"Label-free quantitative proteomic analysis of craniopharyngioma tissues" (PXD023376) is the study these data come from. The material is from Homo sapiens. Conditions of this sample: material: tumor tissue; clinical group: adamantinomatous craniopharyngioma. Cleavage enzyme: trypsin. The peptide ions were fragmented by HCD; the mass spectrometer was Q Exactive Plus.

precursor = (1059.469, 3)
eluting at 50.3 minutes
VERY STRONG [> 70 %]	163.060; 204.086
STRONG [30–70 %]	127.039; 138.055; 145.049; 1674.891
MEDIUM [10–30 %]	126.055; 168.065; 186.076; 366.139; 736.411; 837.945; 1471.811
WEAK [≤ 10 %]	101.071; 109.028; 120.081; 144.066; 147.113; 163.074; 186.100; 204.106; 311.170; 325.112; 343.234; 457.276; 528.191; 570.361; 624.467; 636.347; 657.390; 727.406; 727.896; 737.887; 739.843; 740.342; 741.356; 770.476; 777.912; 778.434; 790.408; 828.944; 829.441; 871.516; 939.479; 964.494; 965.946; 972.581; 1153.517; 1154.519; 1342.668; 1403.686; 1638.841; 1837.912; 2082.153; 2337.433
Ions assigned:
y1	147.113
y3	343.234
y4	457.276
y5	570.361
y6	657.390
y7	770.476
y8	871.516
y9	972.581
y12++	636.347
b3-H2O	311.170
ox HexNAc fragment	138.055
ox HexNAc fragment	144.066
ox HexNAc-2H2O	168.065
ox HexNAc-H2O	186.076
ox HexNAc	204.086
ox HexHexNAc	366.139
ox Hex2HexNAc	528.191
Y0++	736.411
Y1++	837.945
Y2++	939.479
Y0	1471.811
Y1	1674.891
immonium Q	101.071
Ranking:
- LSQGN(+1702.58)TTLSINPVK at M+2 (good, 90%)
Mods: an N-glycan of composition HexNAc2Hex8 on N5
Elemental formula: C127H216N20O72
Calculated monoisotopic mass: 3173.3855 Da
Explained intensity: 61%
Cleavages seen: 9 of 13
Source protein: Cell adhesion molecule CEACAM1 (CEACAM1, P13688)
Organism: Homo sapiens
Measured neutral mass: 3175.385 Da (M+2 peak)
Residues whose order the peaks leave open: L1-S2, Q3-N5, P12-V13